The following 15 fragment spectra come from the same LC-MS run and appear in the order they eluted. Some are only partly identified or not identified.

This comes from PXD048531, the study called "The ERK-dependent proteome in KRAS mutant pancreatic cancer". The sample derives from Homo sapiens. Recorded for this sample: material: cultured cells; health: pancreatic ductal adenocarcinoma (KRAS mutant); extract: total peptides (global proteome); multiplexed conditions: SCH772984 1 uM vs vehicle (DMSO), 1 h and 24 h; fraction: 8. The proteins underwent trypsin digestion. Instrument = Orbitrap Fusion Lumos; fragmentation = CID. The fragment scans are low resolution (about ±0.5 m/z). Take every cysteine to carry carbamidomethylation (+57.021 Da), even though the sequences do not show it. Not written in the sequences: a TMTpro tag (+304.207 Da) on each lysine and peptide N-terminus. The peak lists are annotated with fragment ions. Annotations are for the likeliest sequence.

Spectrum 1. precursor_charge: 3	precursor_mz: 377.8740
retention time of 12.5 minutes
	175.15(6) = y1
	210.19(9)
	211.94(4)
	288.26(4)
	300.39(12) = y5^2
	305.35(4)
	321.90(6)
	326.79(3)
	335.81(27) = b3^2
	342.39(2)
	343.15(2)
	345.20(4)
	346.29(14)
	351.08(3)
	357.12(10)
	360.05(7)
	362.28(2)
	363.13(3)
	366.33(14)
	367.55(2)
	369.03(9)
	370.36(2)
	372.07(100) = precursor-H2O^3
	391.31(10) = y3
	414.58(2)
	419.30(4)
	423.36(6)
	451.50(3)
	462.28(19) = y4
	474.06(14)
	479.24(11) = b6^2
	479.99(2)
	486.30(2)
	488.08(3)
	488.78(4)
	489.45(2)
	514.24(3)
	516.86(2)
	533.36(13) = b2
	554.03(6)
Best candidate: LDHATDR (45%)
Measured neutral mass: 1130.600 Da

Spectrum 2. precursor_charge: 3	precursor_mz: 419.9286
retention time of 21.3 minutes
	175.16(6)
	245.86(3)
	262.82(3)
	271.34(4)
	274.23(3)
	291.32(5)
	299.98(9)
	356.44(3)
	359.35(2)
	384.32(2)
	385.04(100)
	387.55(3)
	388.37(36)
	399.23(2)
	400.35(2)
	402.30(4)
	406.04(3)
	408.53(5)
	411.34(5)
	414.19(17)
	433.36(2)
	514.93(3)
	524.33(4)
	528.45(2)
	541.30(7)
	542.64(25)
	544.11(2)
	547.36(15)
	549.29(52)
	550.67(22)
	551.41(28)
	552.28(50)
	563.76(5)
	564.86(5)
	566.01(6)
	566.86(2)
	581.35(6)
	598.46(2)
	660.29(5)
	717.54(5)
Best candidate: no reliable match
Measured neutral mass: 1256.764 Da

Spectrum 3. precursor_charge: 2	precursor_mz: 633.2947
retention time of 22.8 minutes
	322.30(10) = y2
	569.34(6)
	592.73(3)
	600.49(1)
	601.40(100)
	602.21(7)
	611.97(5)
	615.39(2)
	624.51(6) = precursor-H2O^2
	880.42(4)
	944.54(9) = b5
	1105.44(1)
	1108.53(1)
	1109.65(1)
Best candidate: TM[+15.9949]M[+15.9949]EDFR (25%)
Measured neutral mass: 1264.575 Da

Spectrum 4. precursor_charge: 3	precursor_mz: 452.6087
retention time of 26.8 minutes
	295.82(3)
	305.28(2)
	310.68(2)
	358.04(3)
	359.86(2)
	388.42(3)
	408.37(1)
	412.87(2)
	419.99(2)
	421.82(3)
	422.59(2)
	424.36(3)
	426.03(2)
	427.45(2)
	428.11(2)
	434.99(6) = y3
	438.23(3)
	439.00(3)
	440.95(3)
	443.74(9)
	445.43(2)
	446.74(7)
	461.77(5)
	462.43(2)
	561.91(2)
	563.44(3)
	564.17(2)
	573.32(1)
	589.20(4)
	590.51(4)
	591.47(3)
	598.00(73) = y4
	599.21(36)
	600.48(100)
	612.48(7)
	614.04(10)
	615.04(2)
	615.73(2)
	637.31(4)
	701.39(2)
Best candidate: RTVPYIFR (25%)
Measured neutral mass: 1354.804 Da

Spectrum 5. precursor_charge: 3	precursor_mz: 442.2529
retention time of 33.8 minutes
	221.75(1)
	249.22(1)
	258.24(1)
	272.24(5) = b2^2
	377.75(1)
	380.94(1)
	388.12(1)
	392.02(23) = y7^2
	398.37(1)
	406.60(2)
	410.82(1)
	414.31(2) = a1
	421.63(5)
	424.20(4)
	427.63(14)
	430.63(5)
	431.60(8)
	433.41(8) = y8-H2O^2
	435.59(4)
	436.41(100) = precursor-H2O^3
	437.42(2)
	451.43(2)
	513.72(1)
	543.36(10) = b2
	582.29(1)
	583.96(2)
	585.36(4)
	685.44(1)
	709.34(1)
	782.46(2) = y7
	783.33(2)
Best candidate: HTPGGPWIR (30%)
Measured neutral mass: 1323.737 Da

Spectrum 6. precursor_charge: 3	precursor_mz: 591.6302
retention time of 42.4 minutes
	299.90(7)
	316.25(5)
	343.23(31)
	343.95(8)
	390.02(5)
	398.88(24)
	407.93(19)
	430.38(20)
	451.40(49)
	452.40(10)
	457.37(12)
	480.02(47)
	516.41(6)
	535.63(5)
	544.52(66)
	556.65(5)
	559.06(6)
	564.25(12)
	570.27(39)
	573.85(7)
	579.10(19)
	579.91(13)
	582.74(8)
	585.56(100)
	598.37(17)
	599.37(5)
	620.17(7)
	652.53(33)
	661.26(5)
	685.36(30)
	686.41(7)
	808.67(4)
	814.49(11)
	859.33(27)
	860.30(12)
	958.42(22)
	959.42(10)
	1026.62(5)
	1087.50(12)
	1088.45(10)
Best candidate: no peptide assigned
Measured neutral mass: 1771.869 Da

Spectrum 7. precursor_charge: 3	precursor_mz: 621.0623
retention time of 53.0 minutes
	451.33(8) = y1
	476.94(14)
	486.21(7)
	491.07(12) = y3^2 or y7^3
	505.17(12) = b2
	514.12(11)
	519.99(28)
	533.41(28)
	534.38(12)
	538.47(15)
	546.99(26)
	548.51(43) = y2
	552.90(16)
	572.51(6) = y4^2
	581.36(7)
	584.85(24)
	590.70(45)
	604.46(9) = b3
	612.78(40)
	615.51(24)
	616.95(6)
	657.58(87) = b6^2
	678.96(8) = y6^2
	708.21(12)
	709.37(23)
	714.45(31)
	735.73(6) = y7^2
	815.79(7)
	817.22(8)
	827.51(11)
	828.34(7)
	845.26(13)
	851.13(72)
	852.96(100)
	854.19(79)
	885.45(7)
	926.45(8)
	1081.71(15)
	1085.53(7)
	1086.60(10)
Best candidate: SIVNYKPK (95%)
Modified residues: only the fixed ones
Theoretical neutral mass: 1860.1655 Da
Measured neutral mass: 1860.165 Da

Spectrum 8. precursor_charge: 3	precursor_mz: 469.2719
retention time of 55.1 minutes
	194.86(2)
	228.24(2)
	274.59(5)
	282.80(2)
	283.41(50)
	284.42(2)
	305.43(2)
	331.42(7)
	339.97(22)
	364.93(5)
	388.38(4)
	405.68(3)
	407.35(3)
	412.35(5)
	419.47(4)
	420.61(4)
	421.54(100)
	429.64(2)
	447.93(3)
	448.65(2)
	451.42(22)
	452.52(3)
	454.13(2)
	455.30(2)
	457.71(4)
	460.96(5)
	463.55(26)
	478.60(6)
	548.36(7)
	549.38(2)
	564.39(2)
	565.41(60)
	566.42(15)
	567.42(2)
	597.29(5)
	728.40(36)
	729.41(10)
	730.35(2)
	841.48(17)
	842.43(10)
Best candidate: unidentified
Measured neutral mass: 1404.794 Da

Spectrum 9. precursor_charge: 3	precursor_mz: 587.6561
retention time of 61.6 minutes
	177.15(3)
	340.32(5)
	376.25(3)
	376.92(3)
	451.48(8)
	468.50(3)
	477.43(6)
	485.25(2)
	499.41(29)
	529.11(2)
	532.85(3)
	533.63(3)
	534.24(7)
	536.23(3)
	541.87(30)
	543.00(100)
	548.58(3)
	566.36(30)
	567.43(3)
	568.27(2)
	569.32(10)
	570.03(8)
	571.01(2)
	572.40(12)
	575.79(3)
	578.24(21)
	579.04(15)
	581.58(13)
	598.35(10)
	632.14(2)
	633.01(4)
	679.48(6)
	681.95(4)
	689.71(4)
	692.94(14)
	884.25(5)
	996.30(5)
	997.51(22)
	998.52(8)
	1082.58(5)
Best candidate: unidentified
Measured neutral mass: 1759.946 Da

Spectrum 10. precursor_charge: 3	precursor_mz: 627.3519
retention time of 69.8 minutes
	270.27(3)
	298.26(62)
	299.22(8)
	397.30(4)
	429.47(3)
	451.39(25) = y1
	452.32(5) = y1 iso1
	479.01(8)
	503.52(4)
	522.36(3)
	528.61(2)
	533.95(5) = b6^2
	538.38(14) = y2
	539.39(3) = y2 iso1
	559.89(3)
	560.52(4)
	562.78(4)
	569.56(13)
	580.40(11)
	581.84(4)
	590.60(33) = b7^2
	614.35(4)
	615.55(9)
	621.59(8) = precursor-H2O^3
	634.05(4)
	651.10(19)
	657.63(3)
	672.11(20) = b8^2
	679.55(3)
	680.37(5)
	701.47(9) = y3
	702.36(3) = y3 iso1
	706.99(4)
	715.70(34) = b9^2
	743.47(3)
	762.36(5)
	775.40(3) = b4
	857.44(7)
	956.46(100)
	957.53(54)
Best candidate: NENIYQIYSK (75%)
Measured neutral mass: 1879.034 Da

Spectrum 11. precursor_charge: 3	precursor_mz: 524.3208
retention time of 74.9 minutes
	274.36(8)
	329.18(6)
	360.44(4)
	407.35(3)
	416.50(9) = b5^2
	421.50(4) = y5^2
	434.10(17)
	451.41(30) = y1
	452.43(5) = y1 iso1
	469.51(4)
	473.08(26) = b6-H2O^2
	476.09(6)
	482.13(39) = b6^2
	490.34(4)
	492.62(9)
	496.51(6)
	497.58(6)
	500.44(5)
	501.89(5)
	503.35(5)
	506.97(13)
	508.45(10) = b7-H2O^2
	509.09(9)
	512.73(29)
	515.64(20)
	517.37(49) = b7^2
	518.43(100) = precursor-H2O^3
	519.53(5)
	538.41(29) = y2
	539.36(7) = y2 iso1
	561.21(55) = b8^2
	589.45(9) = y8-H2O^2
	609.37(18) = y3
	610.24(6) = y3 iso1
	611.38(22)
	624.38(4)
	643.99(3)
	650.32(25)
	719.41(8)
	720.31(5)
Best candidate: ALLQTMASK (50%)
Measured neutral mass: 1569.941 Da

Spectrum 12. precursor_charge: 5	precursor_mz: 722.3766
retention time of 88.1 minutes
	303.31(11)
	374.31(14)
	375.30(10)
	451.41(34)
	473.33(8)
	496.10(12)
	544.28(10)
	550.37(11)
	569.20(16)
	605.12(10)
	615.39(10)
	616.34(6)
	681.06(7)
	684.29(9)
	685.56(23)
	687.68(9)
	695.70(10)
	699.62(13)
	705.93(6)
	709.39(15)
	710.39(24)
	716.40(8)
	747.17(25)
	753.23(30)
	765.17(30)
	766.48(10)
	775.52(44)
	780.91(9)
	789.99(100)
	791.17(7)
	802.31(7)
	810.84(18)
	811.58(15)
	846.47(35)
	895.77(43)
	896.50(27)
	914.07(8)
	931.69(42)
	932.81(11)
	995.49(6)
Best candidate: no confident match
Measured neutral mass: 3606.847 Da

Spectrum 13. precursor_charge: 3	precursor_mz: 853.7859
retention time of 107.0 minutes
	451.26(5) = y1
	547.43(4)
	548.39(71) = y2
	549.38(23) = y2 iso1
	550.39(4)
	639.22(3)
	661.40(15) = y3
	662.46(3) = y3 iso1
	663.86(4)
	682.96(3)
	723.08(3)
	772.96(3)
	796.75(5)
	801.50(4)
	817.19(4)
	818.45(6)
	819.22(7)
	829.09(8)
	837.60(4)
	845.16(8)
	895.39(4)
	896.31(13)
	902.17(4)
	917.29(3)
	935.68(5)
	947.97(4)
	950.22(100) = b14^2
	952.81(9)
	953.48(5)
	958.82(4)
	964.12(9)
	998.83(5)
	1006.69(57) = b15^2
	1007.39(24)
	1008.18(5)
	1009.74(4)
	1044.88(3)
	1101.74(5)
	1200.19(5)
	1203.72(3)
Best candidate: FLDGNEMTLADCNLLPK (60%)
Measured neutral mass: 2558.336 Da

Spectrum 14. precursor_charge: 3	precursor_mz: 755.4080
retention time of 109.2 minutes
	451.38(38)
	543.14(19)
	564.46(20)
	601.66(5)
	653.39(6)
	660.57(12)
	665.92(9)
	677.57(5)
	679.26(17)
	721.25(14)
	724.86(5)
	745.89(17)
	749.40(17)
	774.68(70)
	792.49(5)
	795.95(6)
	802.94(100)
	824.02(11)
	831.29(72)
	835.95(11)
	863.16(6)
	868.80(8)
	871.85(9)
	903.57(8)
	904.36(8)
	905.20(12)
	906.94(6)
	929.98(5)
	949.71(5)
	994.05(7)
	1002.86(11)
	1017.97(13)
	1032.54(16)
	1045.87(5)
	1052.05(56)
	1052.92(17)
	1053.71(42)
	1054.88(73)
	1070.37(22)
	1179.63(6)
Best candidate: none found
Measured neutral mass: 2263.202 Da

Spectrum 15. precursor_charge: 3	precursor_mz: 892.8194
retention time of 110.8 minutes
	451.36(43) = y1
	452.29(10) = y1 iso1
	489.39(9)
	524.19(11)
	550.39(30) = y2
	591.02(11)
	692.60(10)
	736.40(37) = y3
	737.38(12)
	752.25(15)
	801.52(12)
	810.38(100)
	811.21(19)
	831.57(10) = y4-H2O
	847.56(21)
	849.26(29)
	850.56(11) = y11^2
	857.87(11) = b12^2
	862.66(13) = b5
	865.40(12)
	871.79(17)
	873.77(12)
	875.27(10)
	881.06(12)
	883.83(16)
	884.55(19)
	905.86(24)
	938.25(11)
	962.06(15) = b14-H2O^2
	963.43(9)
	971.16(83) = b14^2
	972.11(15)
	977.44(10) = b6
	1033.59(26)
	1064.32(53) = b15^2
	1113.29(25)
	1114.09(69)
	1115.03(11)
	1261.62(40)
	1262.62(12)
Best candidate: DLESIDPEFYNSLIWVK (99%)
Modified residues: only the fixed ones
Theoretical neutral mass: 2675.4344 Da
Measured neutral mass: 2675.436 Da